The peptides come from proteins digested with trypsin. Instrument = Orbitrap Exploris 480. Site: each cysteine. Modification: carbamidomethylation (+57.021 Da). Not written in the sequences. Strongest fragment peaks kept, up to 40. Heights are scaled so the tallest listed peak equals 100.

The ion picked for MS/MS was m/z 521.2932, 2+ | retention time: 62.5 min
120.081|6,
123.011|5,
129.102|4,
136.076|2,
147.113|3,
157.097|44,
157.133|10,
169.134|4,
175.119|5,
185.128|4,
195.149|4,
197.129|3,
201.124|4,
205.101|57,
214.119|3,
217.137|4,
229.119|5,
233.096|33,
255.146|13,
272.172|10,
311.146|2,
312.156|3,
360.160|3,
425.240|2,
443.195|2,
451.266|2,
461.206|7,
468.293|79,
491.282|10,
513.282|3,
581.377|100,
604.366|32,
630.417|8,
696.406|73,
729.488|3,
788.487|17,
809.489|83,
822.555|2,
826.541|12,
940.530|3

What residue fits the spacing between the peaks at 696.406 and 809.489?
Delta = 113.083; match: leucine or isoleucine (L/I) (residue mass 113.084).

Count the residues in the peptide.
Number of residues: 9.

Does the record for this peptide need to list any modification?
Negative.

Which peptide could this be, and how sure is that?
#1 TMIDLPVPR | 99%

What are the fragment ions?
ion	m/z
internal PV-28	169.134
y1	175.119
internal PV	197.129
internal ID-28	201.124
a2	205.101
internal ID	229.119
b2	233.096
y2-17	255.146
y2	272.172
internal MID	360.160
internal DLPV	425.240
b4-18	443.195
y4-17	451.266
b4	461.206
y4	468.293
y5	581.377
y6	696.406
y7	809.489
y8	940.530

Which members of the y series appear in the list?
y1, y2, y4, y5, y6, y7 and y8.

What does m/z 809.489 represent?
Peak m/z 809.489 -> y7: the last 7 residues (IDLPVPR), charge 1+.